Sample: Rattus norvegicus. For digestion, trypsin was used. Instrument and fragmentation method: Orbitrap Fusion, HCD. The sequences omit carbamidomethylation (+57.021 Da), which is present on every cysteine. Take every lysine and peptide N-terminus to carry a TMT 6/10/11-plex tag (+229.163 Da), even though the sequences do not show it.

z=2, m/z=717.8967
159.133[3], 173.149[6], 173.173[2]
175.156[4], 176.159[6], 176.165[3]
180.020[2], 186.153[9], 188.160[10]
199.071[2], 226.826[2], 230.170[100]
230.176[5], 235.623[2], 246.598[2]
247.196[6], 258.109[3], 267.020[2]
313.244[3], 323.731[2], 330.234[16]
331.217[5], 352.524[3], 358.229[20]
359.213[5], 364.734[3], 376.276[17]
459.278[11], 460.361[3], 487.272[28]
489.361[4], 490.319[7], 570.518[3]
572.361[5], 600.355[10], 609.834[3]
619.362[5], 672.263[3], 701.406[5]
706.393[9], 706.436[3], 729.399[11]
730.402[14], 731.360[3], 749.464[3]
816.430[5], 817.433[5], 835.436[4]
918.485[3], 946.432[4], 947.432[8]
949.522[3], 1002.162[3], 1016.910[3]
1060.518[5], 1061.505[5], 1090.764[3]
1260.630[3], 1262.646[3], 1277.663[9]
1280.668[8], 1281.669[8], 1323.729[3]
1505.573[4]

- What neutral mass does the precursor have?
  Using (m/z − 1.00728) × 2, the mass is 1433.779 Da.

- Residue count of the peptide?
  The peptide is 8 residues long.

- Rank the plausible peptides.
  QELESENK
Conf.: 0.99

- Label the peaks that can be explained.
  230.170: tag ion; 330.234: a(1); 358.229: b(1); 376.276: y(1); 459.278: a(2); 487.272: b(2); 490.319: y(2); 572.361: a(3); 600.355: b(3); 619.362: y(3); 701.406: a(4); 706.393: y(4); 729.399: b(4); 816.430: b(5); 817.433: y(5)-H2O; 835.436: y(5)

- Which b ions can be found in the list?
  b1, b2, b3, b4 and b5.

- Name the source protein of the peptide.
  Unconventional myosin-Va (Myo5a, Q9QYF3), residues 1209 to 1216; it is shared, with other genes numbering 1.

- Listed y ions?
  y1, y2, y3, y4 and y5.